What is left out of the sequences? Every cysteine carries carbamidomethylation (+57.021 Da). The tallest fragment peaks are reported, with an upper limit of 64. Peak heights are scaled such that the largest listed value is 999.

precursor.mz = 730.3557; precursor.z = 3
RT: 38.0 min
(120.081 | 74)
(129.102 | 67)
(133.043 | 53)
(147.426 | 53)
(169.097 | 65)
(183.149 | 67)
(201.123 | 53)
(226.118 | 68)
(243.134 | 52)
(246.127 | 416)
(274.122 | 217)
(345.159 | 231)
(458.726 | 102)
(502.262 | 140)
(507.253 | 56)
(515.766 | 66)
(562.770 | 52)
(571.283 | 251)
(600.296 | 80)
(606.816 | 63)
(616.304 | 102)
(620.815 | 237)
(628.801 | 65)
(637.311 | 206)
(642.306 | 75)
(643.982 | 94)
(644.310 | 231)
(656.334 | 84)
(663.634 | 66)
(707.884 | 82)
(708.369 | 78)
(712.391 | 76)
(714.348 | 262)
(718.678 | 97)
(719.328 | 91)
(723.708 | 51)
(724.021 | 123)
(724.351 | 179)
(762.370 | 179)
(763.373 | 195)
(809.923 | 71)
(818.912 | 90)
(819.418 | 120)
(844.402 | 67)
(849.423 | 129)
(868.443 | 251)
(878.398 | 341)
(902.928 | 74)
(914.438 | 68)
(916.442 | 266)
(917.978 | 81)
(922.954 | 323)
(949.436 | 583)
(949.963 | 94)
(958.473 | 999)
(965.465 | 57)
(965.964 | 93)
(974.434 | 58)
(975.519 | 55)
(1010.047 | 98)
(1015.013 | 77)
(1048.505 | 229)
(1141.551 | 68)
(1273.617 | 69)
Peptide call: CLAFRNPGPQVADFNPETR 0.99
Modified residues: only the fixed ones
Molecular formula: C95H145N29O29S
Intensity explained: 71%
Precursor neutral mass: 2188.045 Da
Order not shown by the fragments: R5-N6, P7-G8, P16-R19
Assignments: 120.081 immonium F; 133.043 a1; 226.118 int(PQ); 246.127 a2; 274.122 b2; 345.159 b3; 458.726 b8++; 502.262 y4; 507.253 b9++; 562.770 b10-NH3++; 571.283 b10++; 616.304 y5; 620.815 b11++; 628.801 y11-NH3++; 637.311 y11++; 656.334 b12++; 714.348 y13++; 724.351 precursor-H2O+++; 762.370 b6; 763.373 y6; 844.402 b15++; 849.423 y15++; 878.398 y7; 914.438 y16-NH3++; 916.442 b8; 922.954 y16++; 949.436 y8; 949.963 y17-NH3++; 958.473 y17++; 1015.013 y18++; 1048.505 y9; 1141.551 b10; 1273.617 y11

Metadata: Experimental condition: run type: standard. Fragmentation | HCD. The sample consists of synthetic peptides.